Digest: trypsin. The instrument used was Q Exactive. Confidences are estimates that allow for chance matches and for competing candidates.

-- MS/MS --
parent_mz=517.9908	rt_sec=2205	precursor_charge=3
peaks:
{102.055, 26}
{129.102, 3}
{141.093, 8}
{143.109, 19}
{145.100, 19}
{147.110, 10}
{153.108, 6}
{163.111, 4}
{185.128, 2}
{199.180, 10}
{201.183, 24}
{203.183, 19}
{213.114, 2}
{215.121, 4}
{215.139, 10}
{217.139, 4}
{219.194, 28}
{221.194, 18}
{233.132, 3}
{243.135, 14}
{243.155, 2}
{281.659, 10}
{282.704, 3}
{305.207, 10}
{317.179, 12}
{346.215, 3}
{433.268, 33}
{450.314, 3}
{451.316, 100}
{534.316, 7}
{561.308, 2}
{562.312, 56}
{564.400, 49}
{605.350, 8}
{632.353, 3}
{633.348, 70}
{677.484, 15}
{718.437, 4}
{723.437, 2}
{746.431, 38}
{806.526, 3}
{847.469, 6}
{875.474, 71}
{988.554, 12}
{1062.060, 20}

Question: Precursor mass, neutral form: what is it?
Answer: Evaluating 3 × (m/z − 1.00728) gives 1550.951 Da.

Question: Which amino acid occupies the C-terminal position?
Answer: Lysine (K).

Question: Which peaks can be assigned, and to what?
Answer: 102.055 is imm(E) | 185.128 is internal AL | 215.139 is internal LE-CO | 243.135 is internal LE | 282.704 is y2²⁺ | 433.268 is b1 | 451.316 is y1 | 534.316 is a2 | 562.312 is b2 | 564.400 is y2 | 605.350 is a3 | 633.348 is b3 | 677.484 is y3 | 718.437 is a4 | 746.431 is b4 | 806.526 is y4 | 875.474 is b5 | 988.554 is b6

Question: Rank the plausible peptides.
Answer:
1. [iTRAQ8plex]-QEALELIK[iTRAQ8plex] (99%)

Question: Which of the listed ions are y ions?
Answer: y1, y2, y3 and y4.

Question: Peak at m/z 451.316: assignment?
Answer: m/z 451.316 = y1; the last residue (K), charge 1+.

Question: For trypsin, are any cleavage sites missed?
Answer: No missed cleavages.